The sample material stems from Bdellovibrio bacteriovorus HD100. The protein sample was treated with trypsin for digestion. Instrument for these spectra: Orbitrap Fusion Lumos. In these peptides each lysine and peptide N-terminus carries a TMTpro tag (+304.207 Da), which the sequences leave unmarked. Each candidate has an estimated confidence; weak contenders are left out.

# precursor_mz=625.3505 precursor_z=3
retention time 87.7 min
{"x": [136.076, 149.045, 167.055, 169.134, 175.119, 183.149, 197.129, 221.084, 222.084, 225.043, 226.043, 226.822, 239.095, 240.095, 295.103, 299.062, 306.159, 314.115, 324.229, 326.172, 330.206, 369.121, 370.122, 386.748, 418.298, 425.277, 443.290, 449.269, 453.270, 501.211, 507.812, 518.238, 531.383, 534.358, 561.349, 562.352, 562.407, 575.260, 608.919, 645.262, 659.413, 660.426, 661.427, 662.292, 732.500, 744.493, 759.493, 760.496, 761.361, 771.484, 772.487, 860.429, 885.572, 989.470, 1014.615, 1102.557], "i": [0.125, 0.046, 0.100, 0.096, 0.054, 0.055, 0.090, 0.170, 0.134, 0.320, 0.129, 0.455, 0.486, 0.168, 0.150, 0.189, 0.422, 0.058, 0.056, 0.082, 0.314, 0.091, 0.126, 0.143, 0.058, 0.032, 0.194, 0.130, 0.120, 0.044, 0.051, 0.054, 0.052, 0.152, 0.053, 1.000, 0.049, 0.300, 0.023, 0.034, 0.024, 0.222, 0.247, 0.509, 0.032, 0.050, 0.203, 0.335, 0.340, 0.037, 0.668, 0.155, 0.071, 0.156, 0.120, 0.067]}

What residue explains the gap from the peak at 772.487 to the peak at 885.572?
The peaks are 113.085 apart, matching leucine or isoleucine (L/I) with residue mass 113.084.

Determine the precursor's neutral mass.
1873.030 Da, the result of (m/z minus 1.00728) times 3.

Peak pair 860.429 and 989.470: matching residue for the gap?
Between the peaks lies a gap of 129.041, matching glutamate (E), for which the residue mass is 129.043.

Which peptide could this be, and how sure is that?
SGIPLLEVVSGPDMR
Certainty: almost certain, 99%

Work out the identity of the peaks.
{"y1": 175.119, "y2": 306.159, "int(IPL)": 324.229, "b2": 449.269, "int(PLLE)": 453.270, "y4-NH3": 501.211, "y4": 518.238, "a3": 534.358, "b3": 562.352, "y5": 575.260, "y6-NH3": 645.262, "y6": 662.292, "a5": 744.493, "y7": 761.361, "b5": 772.487, "y8": 860.429, "b6": 885.572, "y9": 989.470, "b7": 1014.615, "y10": 1102.557}

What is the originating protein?
Aspartyl/glutamyl-tRNA(Asn/Gln) amidotransferase subunit B (gatB, P61341), residues 147 to 161.